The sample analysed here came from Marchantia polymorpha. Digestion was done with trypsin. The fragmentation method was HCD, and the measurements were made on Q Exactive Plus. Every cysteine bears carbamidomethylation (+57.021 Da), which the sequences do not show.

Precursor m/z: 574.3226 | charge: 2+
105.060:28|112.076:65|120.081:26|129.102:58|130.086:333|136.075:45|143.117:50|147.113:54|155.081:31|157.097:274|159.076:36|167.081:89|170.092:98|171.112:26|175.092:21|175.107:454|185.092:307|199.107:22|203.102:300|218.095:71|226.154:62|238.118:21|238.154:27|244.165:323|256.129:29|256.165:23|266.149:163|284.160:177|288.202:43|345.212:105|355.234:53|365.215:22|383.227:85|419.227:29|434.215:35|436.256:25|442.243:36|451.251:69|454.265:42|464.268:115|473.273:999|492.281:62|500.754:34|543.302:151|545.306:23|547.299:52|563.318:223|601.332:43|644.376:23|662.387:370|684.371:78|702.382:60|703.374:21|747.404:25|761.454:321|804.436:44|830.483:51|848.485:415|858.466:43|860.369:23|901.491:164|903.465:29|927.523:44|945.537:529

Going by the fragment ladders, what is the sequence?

Precursor neutral mass is 1146.631 Da (m/z 574.3226, charge state 2+).

We read the y series from the C-terminus, starting from water plus a proton (19.018):
y1 147.113: +128.095 = K
y2 244.165: +97.052 = P
y3 345.212: +101.047 = T
y4 492.281: +147.069 = F
y5 563.318: +71.037 = A
y6 662.387: +99.069 = V
y7 761.454: +99.067 = V
y8 848.485: +87.031 = S
y9 945.537: +97.052 = P
MH+ - last y ion: 202.10 = perhaps T + T

That gives <202.10>PSVVAFTPK; these steps do not settle the rest.

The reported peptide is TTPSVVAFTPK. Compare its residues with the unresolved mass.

202.10 Da is TT, whose residues add up to 202.095.
The whole peptide comes to 1146.628 Da, against 1146.631 measured.

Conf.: 99%
Peak annotations:
120.081 → F immonium
129.102 → y1-H2O
130.086 → y1-NH3
143.117 → VA-CO internal
147.113 → y1
171.112 → VA internal
175.107 → a2
185.092 → b2-H2O
199.107 → TP internal
203.102 → b2
226.154 → y2-H2O
244.165 → y2
266.149 → PSV-H2O internal
284.160 → PSV internal
345.212 → y3
383.227 → PSVV internal
419.227 → VAFT internal
454.265 → PSVVA internal
464.268 → y9-H2O++
473.273 → y9++
492.281 → y4
545.306 → y5-H2O
563.318 → y5
601.332 → PSVVAF internal
644.376 → y6-H2O
662.387 → y6
761.454 → y7
830.483 → y8-H2O
848.485 → y8
927.523 → y9-H2O
945.537 → y9